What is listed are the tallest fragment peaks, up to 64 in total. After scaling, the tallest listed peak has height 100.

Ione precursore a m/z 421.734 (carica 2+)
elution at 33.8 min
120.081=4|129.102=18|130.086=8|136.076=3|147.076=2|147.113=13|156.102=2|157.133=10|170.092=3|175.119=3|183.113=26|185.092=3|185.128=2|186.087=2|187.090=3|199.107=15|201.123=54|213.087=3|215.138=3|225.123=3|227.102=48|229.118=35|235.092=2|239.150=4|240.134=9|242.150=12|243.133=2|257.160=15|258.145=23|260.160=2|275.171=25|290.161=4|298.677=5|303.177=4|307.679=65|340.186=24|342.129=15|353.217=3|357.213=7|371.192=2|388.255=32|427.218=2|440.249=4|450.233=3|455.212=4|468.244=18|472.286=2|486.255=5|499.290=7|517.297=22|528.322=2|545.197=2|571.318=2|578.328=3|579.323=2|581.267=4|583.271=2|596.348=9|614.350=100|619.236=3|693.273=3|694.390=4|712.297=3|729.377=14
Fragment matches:
| m/z | ion |
|---|---|
| 147.113 | y1 +K |
| 275.171 | y2 +Q |
| 388.255 | y3 +I |
| 517.297 | y4 +E |
| 614.350 | y5 +P |
| 307.679 | y5(2+) |
| 729.377 | y6 +D |
| 229.118 | b2 +ID |
| 455.212 | b4 +PE |
| 129.102 | y1-H2O |
| 130.086 | y1-NH3 |
| 257.160 | y2-H2O |
| 258.145 | y2-NH3 |
| 499.290 | y4-H2O |
| 201.123 | a2 |
| 427.218 | a4 |
| 185.092 | internal DP-CO |
| 199.107 | internal PE-CO |
| 213.087 | internal DP |
| 215.138 | internal EI-CO |
| 225.123 | internal EI-H2O |
| 227.102 | internal PE |
| 242.150 | internal IQ |
| 243.133 | internal EI |
| 340.186 | internal PEI |
| 342.129 | internal DPE |
| 371.192 | internal EIQ |
| 468.244 | internal PEIQ |
Likeliest peptide: IDPEIQK, probability 0.85; alternatively LDPEIQK, probability 0.10
Modifications: none
Molecular formula: C37H63N9O13
Explained intensity: 79%
Bonds covered: 6 of 6
Protein match: Keratin, type II cytoskeletal 1 (KRT1, P04264)
Residues: 169-175
Organism: Homo sapiens
Neutral mass: 841.453 Da

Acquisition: The biological material was derived from Marchantia polymorpha. The proteins had been digested by trypsin. Instrument used: Orbitrap Exploris 480. Fragmentation used: HCD.